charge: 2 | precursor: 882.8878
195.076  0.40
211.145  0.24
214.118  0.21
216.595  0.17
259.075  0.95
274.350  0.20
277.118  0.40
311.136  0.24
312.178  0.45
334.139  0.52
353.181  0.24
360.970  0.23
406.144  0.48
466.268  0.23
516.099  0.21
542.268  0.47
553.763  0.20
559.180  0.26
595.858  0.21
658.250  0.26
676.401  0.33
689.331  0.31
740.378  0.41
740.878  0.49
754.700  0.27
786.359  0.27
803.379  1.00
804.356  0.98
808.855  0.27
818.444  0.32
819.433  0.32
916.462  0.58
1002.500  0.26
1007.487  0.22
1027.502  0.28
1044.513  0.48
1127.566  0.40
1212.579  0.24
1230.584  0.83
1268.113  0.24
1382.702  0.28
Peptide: (-17.03)-QM(+15.99)FEGEQINFTEHR
P(correct): 99%
Chemical formula: C76H109N21O26S
Mass error: +2.1 ppm
Source protein: Glucose-6-phosphate isomerase (pgi, Q8KDQ7)
Residues: 77-90
Protein's organism: Chlorobaculum tepidum
Neutral mass: 1763.761 Da
Residues the ladder does not order: Q1-M2, G5-E6, T11-E12, H13-R14
Interpreted peaks:
* 312.178 = y2+
* 542.268 = y4+
* 689.331 = y5+
* 803.379 = y6+
* 916.462 = y7+
* 1044.513 = y8+
* 1230.584 = y10+
* 259.075 = b2+
* 406.144 = b3+
* 786.359 = y6-NH3+
* 1027.502 = y8-NH3+
* 1212.579 = y10-H2O+
* 195.076 = b2-CH4SO+
* 277.118 = internal FE
* 334.139 = internal FEG

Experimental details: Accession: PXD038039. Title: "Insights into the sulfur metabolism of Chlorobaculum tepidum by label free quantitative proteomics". Species: Chlorobaculum tepidum TLS. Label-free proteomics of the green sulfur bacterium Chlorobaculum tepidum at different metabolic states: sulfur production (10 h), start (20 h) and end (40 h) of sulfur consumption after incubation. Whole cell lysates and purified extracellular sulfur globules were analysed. Conditions of this sample: material: whole cell lysate; time: 20 hours post incubation. Digestion: trypsin. Fragmentation method: HCD.